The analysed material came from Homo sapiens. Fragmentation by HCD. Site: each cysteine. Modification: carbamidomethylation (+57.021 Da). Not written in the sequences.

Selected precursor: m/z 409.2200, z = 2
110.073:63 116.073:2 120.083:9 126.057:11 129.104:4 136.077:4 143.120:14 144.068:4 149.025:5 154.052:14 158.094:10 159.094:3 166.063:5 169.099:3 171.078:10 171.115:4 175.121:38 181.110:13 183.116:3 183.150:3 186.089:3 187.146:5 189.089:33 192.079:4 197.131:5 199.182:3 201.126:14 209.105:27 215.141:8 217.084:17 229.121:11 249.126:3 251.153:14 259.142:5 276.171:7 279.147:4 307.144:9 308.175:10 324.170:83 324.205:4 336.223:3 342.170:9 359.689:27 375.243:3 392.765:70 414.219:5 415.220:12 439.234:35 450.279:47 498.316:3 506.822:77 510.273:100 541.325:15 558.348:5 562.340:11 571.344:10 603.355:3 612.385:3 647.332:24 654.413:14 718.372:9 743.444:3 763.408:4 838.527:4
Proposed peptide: VAHAYTR (90%)
Modifications: none; Calculated monoisotopic mass: 816.4242 Da; Precursor error: +1.5 ppm; Neutral mass: 816.425 Da; Residues whose order the peaks leave open: none
Interpreted peaks: 510.273 is y4; 324.170 is y5^2; 110.073 is immonium H; 175.121 is y1; 439.234 is y3; 209.105 is internal AH; 359.689 is y6^2; 647.332 is y5; 143.120 is a2; 181.110 is internal AH-28; 308.175 is b3; 158.094 is y1-17; 718.372 is y6; 276.171 is y2; 259.142 is y2-17; 136.077 is immonium Y; 171.115 is b2